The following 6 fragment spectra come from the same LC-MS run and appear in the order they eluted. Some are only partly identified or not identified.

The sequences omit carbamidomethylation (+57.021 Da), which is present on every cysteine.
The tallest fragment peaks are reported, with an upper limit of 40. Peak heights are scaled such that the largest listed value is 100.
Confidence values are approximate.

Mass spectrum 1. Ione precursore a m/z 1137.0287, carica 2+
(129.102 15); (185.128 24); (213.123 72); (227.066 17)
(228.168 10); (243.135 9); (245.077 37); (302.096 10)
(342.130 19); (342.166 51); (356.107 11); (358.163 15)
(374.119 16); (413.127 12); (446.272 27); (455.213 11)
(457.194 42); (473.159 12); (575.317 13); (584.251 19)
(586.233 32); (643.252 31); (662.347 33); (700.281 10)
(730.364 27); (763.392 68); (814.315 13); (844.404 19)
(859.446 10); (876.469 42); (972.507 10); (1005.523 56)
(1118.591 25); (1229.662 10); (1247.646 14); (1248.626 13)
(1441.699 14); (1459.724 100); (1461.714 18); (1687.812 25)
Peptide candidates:
1. (+27.99)-AIEDEGGNPDEIEITSEGNKK - 90%
Mods: formylation on the N-terminus; Cleavages seen: 15 of 20; Measured neutral mass: 2272.043 Da; Order taken from the database: A1-I2, P9-D10, G18-K21
Assignments: y13 (1459.724) | b2 (213.123) | y7 (763.392) | y9 (1005.523) | b3 (342.166) | b4 (457.194) | y8 (876.469) | int(ED) (245.077) | y6 (662.347) | b5 (586.233) | b6 (643.252) | y13 2+ (730.364) | y4 (446.272) | y10 (1118.591) | y16 (1687.812) | a2 (185.128) | int(PDE) (342.130) | y16 2+ (844.404) | int(ED-H2O) (227.066) | int(EDE) (374.119) | y1-H2O (129.102) | int(IED) (358.163) | y11 (1247.646) | y13-H2O (1441.699) | b8 (814.315) | y5 (575.317) | int(EDE-H2O) (356.107) | int(PDEI) (455.213) | y8-NH3 (859.446) | b7 (700.281) | int(DEG) (302.096) | int(IE) (243.135)

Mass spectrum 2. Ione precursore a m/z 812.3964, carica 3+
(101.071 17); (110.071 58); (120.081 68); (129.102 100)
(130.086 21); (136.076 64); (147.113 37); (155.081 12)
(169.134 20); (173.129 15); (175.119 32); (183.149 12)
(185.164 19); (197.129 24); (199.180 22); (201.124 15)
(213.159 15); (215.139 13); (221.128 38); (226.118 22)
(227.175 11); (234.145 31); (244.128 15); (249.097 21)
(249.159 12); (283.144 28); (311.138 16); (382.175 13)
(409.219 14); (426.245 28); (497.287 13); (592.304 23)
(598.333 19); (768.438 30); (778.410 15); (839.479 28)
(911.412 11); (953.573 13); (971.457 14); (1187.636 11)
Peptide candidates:
1. TFDKYYTEQTQHILNSMVSK isolated at M+2 - 50%
2. TFDKYYTEQTQ(+0.98)HILNSMVSK isolated at M+1 - 5%
Measured neutral mass: 2434.167 Da (M+2 peak)
Assignments (best match): y1-H2O (129.102) | imm F (120.081) | imm Y (136.076) | imm H (110.071) | a2 (221.128) | y1 (147.113) | y2 (234.145) | y1-NH3 (130.086) | imm Q (101.071) | y7 (778.410) | y16 2+ (971.457)

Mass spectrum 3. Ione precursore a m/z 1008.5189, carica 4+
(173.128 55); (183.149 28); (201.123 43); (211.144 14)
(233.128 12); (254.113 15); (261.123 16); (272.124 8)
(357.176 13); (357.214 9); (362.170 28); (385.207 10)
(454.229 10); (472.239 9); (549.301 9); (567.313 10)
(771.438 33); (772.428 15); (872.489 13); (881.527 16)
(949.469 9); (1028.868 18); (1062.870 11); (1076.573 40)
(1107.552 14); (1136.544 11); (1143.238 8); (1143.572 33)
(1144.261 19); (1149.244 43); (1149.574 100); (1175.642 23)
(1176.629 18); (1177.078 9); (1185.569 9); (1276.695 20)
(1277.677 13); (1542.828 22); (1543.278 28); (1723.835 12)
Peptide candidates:
1. TVSSPIPYTPSPSSSRPISPGLSYASHTVGFTPPTSLTR isolated at M+1 - 15%
2. TVSSPIPYTPSPSSSR(+0.98)PISPGLSYASHTVGFTPPTSLTR - 10%
Measured neutral mass: 4030.046 Da (M+1 peak)
Assignments (best match): y33 3+ isotope (1149.574) | a2 (173.128) | b2 (201.123) | y33 3+ (1149.244) | y10 (1076.573) | y7 (771.438) | int(PI-CO) (183.149) | int(PYT) (362.170) | y11 (1175.642) | y12 (1276.695) | y30 3+ (1028.868) | int(PY) (261.123) | int(SSP-H2O) (254.113) | int(PI) (211.144) | b4-H2O (357.176) | y8 (872.489) | int(PY-CO) (233.128) | b17-H2O (1723.835) | b5-H2O (454.229) | int(SSPI) (385.207) | b6-H2O (567.313) | b5 (472.239) | int(SSP) (272.124)

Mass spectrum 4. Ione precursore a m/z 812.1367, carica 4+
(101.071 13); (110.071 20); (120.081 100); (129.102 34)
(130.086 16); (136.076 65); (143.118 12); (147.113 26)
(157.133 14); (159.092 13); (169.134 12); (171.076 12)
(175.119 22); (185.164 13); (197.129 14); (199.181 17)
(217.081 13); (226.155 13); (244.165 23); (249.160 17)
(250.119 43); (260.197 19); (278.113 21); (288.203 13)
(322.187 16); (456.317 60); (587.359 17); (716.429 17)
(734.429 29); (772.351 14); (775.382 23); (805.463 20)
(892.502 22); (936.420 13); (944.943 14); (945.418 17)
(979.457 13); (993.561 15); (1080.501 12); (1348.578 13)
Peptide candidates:
1. NYSEGLTM(+15.99)HTHIVSTSN(+0.98)FSETSAFMPVLK - 55%
2. NYSEGLTM(+15.99)HTHIVSTSNFSETSAFMPVLK isolated at M+1 - 30%
Measured neutral mass: 3244.518 Da
Assignments (best match): imm F (120.081) | imm Y (136.076) | y4 (456.317) | a2 (250.119) | y1-H2O (129.102) | y6 (734.429) | y1 (147.113) | y8 (892.502) | b2 (278.113) | imm H (110.071) | y7 (805.463) | y2 (260.197) | b17 2+ (945.418) | y5 (587.359) | y1-NH3 (130.086) | int(PV) (197.129) | int(SE) (217.081) | b17-H2O 2+ (936.420) | int(PV-CO) (169.134)

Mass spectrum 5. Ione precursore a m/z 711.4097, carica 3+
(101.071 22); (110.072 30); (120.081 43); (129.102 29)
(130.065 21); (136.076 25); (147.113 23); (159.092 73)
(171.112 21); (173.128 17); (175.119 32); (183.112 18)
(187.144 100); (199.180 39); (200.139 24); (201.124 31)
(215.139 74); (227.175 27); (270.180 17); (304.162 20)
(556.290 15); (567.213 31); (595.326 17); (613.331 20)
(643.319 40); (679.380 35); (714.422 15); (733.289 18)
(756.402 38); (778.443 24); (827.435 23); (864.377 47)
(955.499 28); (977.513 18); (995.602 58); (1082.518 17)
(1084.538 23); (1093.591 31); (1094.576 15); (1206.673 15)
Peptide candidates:
1. TLAQAAGAAAVPAAAVPRARAAR isolated at M+1 - 30%
2. TLAQ(+0.98)AAGAAAVPAAAVPRARAAR - 10%
Measured neutral mass: 2131.207 Da (M+1 peak)
Assignments (best match): a2 (187.144) | b2 (215.139) | y1 (175.119) | b13 (1093.591) | imm Q (101.071) | b7 (613.331) | b7-H2O (595.326)

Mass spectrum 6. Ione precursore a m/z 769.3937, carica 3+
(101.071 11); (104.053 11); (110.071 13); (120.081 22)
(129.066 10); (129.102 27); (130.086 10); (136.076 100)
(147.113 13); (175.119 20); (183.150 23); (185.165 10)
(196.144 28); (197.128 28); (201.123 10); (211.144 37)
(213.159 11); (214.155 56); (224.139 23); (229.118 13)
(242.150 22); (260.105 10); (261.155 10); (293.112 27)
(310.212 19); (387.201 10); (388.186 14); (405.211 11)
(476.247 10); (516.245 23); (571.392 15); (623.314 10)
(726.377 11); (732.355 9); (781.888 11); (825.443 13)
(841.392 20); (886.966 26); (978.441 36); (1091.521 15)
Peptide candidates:
1. QLYEPLVMQLIHW(+31.99)FTNNK - 90%
Mods: dioxidation on W13; Cleavages seen: 12 of 17; Measured neutral mass: 2305.159 Da; Order taken from the database: Q1-L2, P5-L6, M8-L10, T15-N16
Assignments: imm Y (136.076) | a2 (214.155) | int(PL) (211.144) | y7 (978.441) | y1-H2O (129.102) | int(YE) (293.112) | y14 2+ (886.966) | int(PL-CO) (183.150) | b2-H2O (224.139) | b4-H2O (516.245) | b2 (242.150) | imm F (120.081) | y6 (841.392) | int(PLV) (310.212) | y8 (1091.521) | b3-NH3 (388.186) | y1 (147.113) | imm H (110.071) | b7-H2O (825.443) | b3 (405.211) | a1 (101.071) | imm M (104.053) | y12 2+ (781.888) | int(LV) (213.159) | b6-H2O (726.377) | y4 (476.247) | int(LV-CO) (185.165) | y2 (261.155) | y5 (623.314) | b3-H2O (387.201) | y1-NH3 (130.086) | int(MQ) (260.105) | y11 2+ (732.355)

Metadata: Species: Homo sapiens. Androgen-sensitive VCaP prostate cancer cells were stimulated with the synthetic androgen R1881 and treated with the AR antagonist darolutamide, and profiled by label-free proteomics at two time points. The study compares protein responses with transcript responses to androgen stimulation and AR inhibition. The protein sample was treated with trypsin for digestion. Spectra from Q Exactive Plus, fragmentation method HCD.